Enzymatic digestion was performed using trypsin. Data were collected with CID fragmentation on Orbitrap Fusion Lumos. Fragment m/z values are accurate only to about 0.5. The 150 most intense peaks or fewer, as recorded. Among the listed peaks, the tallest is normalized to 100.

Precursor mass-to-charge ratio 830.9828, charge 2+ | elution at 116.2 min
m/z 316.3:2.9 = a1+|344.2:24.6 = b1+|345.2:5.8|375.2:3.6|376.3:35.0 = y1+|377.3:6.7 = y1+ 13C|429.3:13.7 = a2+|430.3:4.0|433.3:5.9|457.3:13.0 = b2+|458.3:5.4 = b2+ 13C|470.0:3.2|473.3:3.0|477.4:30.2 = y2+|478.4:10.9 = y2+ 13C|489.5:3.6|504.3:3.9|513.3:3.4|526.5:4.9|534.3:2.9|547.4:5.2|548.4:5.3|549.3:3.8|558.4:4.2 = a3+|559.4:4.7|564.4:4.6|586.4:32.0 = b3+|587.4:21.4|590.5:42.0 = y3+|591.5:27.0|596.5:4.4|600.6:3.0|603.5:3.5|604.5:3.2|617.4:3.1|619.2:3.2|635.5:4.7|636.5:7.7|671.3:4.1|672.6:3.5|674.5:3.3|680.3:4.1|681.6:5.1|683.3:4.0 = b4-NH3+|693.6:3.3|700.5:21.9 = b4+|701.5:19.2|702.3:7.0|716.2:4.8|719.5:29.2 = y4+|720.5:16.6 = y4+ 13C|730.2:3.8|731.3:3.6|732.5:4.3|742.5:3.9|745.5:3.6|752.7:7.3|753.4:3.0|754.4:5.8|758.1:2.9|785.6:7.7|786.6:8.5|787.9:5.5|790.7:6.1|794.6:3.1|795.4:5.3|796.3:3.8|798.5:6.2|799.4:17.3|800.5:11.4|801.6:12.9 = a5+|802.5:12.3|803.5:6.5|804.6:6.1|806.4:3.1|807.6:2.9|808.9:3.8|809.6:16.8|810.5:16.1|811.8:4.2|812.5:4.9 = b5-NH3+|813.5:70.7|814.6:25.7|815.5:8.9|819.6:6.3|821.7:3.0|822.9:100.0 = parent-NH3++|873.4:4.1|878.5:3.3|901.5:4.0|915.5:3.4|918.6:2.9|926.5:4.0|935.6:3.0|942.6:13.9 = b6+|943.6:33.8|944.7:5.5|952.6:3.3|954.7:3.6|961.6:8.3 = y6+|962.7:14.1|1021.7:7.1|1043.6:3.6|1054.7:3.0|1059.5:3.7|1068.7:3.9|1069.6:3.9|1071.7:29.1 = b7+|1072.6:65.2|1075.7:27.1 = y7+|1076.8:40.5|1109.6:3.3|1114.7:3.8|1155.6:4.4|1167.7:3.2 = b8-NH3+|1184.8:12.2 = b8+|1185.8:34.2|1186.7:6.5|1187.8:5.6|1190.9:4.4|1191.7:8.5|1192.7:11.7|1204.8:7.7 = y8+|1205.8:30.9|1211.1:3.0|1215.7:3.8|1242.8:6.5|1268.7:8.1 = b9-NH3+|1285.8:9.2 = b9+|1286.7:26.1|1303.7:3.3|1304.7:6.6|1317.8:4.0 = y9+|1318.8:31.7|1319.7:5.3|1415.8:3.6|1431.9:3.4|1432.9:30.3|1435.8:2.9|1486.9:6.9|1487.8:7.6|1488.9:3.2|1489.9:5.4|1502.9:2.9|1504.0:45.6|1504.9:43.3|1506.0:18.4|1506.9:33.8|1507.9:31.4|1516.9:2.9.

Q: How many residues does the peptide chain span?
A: It contains 10 residues.

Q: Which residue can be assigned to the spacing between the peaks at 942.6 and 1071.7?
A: For a gap of 129.1, the match is glutamate (E), with residue mass 129.0.

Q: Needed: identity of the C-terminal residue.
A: That is lysine (K).

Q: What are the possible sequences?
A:
  [+229.1629]-NLENELELTK[+229.1629] | very high, 99%